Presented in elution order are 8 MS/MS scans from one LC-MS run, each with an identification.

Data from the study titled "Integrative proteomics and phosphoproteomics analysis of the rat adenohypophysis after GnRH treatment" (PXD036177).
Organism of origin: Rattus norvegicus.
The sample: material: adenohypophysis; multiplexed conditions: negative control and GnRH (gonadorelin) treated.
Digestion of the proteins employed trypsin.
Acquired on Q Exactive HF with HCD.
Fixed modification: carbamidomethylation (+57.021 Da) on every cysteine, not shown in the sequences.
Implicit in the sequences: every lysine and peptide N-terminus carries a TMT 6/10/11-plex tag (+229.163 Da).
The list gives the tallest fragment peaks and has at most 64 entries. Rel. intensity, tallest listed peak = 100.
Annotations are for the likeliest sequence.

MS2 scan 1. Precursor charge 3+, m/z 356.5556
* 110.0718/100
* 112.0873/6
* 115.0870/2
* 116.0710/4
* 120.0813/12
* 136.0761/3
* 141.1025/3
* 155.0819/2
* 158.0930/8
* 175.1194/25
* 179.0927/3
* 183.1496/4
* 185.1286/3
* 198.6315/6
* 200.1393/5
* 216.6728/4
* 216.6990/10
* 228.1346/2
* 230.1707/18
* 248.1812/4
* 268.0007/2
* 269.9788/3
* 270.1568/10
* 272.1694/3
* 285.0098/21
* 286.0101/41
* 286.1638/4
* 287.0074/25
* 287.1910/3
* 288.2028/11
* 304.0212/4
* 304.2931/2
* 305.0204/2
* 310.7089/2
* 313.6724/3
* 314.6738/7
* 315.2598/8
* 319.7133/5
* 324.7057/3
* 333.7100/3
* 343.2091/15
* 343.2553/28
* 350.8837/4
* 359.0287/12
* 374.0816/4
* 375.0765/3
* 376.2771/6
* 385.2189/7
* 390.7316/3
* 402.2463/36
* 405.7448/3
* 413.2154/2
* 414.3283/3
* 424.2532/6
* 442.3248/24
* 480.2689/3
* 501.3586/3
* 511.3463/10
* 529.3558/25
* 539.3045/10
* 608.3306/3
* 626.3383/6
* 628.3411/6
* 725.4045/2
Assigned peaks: imm. H (110.07), imm. R-NH3 (112.09), y1-NH3+ (158.09), y1+ (175.12), NI-CO internal (200.14), NI internal (228.13), tag ion (230.17), y4++ (270.16), y2+ (288.20), y5++ (313.67), a1+ (315.26), b4-H2O++ (324.71), b4++ (333.71), b1+ (343.26), precursor-NH3+++ (350.88), y3-NH3+ (385.22), b5++ (390.73), y3+ (402.25), a2+ (414.33), b2+ (442.32), a3+ (501.36), b3-H2O+ (511.35), b3+ (529.36), y4+ (539.30), y5-H2O+ (608.33), y5+ (626.34), y6+ (725.40)
Interpretation: LVSHNIR - 0.99
Formula: C44[13C]4H83N14[15N]O12 | Calculated mass: 1066.6450 Da | Precursor error: -0.0 ppm

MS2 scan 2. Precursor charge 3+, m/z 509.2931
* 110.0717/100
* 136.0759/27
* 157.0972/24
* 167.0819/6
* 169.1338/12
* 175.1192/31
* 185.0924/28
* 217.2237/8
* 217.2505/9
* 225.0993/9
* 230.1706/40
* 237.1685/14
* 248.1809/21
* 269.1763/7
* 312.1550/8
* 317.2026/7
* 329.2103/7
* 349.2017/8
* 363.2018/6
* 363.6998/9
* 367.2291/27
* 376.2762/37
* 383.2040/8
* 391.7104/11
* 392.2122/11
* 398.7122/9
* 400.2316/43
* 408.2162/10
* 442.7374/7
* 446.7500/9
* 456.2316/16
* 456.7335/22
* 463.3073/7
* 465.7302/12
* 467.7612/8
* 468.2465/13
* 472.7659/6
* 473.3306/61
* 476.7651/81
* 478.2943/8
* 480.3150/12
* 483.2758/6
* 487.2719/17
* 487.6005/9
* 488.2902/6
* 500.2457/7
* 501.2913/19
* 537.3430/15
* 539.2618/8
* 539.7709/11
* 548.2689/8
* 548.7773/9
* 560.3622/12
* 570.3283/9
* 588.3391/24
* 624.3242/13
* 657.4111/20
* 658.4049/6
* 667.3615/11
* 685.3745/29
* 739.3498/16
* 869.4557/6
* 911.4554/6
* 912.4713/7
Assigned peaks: tag ion (230.17), y2++ (237.17), b1+ (317.20), y4++ (329.21), y1+ (376.28), y2+ (473.33), b3-H2O+ (483.28), b3+ (501.29), y3+ (560.36), y4+ (657.41), b5-H2O+ (667.36), b5+ (685.37), b7+ (869.46)
Interpretation: SPSPSPSPSPK - 0.99
Formula: C62[13C]8H114N14[15N]2O21 | Calculated mass: 1524.8554 Da | Precursor error: +1.4 ppm

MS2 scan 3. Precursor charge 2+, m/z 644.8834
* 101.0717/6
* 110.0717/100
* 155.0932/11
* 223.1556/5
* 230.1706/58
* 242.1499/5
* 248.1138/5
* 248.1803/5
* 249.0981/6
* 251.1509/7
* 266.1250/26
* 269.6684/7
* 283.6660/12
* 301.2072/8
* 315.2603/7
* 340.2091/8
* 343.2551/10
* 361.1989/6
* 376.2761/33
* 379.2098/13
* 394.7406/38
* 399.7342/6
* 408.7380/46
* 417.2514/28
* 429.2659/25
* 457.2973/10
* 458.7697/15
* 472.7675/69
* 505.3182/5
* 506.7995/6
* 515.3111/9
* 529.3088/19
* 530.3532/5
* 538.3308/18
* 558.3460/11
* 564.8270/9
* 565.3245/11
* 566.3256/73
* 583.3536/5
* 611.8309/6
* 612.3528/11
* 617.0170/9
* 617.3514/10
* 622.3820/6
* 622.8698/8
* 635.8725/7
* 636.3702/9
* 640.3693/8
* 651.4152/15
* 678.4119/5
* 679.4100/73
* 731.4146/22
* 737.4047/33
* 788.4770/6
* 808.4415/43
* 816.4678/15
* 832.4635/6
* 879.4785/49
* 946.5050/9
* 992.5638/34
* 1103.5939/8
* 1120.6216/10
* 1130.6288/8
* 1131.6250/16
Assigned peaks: tag ion (230.17), a1+ (315.26), b1+ (343.26), y1+ (376.28), b2+ (457.30), y2+ (505.32), a3+ (530.35), b3+ (558.35), precursor-H2O++ (635.87), precursor-NH3++ (636.37), y4+ (731.41), y5+ (832.46), y6+ (946.51)
Interpretation: LNTPEEK - 0.90
Formula: C51[13C]8H99N11[15N]2O18 | Calculated mass: 1287.7440 Da | Precursor error: +6.4 ppm

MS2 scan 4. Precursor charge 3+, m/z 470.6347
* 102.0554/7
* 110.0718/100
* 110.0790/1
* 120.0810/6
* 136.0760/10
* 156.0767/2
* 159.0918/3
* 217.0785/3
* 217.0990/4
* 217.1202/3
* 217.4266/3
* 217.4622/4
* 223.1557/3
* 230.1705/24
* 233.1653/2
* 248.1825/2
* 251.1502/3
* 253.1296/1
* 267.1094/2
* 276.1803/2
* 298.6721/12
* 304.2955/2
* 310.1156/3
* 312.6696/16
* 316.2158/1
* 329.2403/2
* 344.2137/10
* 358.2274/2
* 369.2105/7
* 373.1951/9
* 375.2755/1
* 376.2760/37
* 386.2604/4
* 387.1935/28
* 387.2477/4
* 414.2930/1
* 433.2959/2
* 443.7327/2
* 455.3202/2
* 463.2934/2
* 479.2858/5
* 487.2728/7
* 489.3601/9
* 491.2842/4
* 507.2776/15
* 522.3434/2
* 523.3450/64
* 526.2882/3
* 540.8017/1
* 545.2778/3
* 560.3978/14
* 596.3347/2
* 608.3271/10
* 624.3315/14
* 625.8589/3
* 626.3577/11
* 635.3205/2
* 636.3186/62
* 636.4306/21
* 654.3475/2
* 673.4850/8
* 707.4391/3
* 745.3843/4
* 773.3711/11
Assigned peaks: imm. E (102.06), imm. H (110.07), tag ion (230.17), b3++ (312.67), b1+ (358.23), b4++ (369.21), y1+ (376.28), b2+ (487.27), y2+ (489.36), y3+ (560.40), a3+ (596.33), b3+ (624.33), y4+ (673.49)
Interpretation: QEHLLALK - 0.99
Formula: C59[13C]8H114N14[15N]2O16 | Calculated mass: 1408.8808 Da | Precursor error: +1.1 ppm

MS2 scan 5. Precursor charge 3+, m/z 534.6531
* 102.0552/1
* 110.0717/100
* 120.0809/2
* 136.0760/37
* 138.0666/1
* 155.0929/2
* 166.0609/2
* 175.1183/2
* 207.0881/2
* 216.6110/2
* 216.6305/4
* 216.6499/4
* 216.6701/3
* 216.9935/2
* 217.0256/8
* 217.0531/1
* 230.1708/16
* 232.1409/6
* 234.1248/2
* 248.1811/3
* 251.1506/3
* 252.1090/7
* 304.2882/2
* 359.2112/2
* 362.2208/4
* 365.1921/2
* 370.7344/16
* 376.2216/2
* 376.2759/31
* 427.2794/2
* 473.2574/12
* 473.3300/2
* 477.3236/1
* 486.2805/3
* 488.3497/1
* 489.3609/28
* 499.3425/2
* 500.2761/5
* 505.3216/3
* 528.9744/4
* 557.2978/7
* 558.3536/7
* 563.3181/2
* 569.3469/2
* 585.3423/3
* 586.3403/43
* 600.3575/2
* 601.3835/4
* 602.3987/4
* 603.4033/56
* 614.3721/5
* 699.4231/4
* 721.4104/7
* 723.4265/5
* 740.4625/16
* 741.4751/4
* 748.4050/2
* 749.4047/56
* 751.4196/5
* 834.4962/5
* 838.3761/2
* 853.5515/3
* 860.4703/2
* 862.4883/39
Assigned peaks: imm. E (102.06), imm. H (110.07), imm. Y (136.08), tag ion (230.17), LH internal (251.15), HN internal (252.11), b1+ (359.21), y4-NH3++ (362.22), LHN internal (365.19), y4++ (370.73), y1+ (376.28), y5++ (427.28), b2+ (473.26), y2+ (489.36), b6++ (500.28), precursor-NH3+++ (528.97), b7++ (557.30), b3+ (586.34), y3+ (603.40), a4+ (721.41), y4+ (740.46), b4+ (749.40), a5+ (834.50), y5+ (853.55), b5+ (862.49)
Interpretation: ENLYLHNLK - 0.99
Formula: C68[13C]8H122N16[15N]2O19 | Calculated mass: 1600.9343 Da | Precursor error: +2.0 ppm

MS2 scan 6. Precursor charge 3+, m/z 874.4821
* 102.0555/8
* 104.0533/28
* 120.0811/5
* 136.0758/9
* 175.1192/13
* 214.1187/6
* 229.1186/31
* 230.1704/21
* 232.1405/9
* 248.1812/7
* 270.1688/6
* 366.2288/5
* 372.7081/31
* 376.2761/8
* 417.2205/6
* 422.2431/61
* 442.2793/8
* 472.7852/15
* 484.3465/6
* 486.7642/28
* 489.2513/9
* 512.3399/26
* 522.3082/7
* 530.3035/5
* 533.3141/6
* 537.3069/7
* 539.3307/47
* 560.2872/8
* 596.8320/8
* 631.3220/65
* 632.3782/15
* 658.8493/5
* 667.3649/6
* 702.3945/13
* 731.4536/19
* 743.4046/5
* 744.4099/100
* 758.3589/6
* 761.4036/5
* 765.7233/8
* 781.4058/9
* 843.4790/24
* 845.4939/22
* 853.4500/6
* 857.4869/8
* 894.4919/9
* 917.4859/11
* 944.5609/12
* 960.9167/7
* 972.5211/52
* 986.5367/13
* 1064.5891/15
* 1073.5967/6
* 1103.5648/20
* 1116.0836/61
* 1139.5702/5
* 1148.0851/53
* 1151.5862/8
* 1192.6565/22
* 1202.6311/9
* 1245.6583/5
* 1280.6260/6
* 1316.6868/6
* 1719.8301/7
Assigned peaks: imm. E (102.06), y1+ (175.12), tag ion (230.17), y3+ (417.22), y4+ (530.30), b3+ (533.31), y11++ (596.83), b4+ (632.38), y5+ (667.36), b5+ (731.45), y6+ (781.41), b6+ (845.49), y7+ (894.49), b7+ (944.56), y9+ (1064.59), b8+ (1073.60), y11+ (1192.66), b10+ (1245.66), b11+ (1316.69)
Interpretation: TTTVVNVEGDALGAGILNHLNQR - 0.99
Formula: C109[13C]4H190N33[15N]O37 | Calculated mass: 2620.4136 Da | Precursor error: +4.2 ppm
Apparently also in the isolation window: SGDAAIVEMVPGKPM[Oxidation]CVESFSQYPPLGR [z=4] - y2+ (232.14), y4+ (442.28), b3+ (489.25), y5+ (539.33), b4+ (560.29), b5+ (631.32), y6+ (702.39), b6+ (744.41), b7+ (843.48), y8+ (917.49), b8+ (972.52), b9+ (1103.56), y10+ (1151.59), b10+ (1202.63), y11+ (1280.63)

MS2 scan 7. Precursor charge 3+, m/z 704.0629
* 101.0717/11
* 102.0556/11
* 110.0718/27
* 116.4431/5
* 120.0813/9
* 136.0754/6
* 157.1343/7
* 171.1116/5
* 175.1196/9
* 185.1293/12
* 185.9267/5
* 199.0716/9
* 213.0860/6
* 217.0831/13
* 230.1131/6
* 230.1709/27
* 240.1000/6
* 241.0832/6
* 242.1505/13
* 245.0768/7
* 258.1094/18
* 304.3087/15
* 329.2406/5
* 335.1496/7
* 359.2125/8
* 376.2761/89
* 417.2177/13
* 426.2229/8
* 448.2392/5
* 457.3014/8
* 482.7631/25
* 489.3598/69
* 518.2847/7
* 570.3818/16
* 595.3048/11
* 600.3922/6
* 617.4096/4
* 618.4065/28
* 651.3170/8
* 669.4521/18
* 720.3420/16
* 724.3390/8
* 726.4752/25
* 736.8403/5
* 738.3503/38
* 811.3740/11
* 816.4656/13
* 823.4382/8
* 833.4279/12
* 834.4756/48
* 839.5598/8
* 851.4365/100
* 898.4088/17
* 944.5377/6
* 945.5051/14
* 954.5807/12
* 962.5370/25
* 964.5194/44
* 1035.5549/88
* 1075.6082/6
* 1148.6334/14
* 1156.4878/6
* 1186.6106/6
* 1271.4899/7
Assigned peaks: imm. Q (101.07), imm. E (102.06), imm. Y (136.08), IA-CO internal (157.13), IA internal (185.13), ES-H2O internal (199.07), ES internal (217.08), QE-CO internal (230.11), tag ion (230.17), QE-H2O internal (240.10), IQ internal (242.15), QE internal (258.11), b1+ (359.21), y1+ (376.28), y2+ (489.36), y3-H2O+ (600.39), y3+ (618.41), b3+ (651.32), b4-H2O+ (720.34), b4+ (738.35), y5-H2O+ (816.47), a5+ (823.44), b5-H2O+ (833.43), y5+ (834.48), b5+ (851.44), y6-NH3+ (945.51), y6+ (962.54), b6+ (964.52), b7+ (1035.55), y7+ (1075.61), b8+ (1148.63)
Interpretation: EYESIIAIQESELK - 0.99
Formula: C89[13C]8H158N18[15N]2O31 | Calculated mass: 2109.1611 Da | Precursor error: +2.7 ppm

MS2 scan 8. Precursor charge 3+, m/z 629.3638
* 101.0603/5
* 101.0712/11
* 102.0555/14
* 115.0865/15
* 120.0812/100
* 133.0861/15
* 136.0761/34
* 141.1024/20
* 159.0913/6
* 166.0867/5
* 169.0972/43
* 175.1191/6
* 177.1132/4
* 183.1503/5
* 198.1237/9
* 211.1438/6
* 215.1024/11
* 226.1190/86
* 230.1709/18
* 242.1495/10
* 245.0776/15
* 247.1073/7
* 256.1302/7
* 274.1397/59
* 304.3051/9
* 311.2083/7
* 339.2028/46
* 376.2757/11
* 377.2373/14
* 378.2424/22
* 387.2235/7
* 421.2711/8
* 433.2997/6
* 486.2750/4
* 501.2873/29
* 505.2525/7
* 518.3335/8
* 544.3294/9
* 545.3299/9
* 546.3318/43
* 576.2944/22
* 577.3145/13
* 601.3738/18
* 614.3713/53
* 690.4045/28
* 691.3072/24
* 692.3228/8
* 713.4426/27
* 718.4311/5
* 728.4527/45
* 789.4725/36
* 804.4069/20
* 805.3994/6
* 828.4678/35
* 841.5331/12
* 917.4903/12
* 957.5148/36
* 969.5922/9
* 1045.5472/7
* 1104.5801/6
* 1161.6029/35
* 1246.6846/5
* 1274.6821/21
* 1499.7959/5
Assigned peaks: imm. Q (101.07), y1+ (175.12), tag ion (230.17), y4+ (505.25), b3+ (544.33), y5+ (576.29), b5+ (728.45), y7+ (804.41), b6+ (841.53), y8+ (917.49), b7+ (969.59), y9+ (1045.55)
Interpretation: NTVALLQLLDAGCLR - 0.90
Formula: C79[13C]4H145N22[15N]O24S | Calculated mass: 1885.0658 Da | Precursor error: +2.0 ppm
Apparently also in the isolation window: DGVLVDEFGLPQIPAS [z=3] - y3+ (274.14), y4+ (387.22), b3+ (501.29), b4+ (614.37), b5+ (713.44), b6+ (828.47), b7+ (957.51), b8+ (1104.58), b9+ (1161.60), b10+ (1274.68), b12+ (1499.80)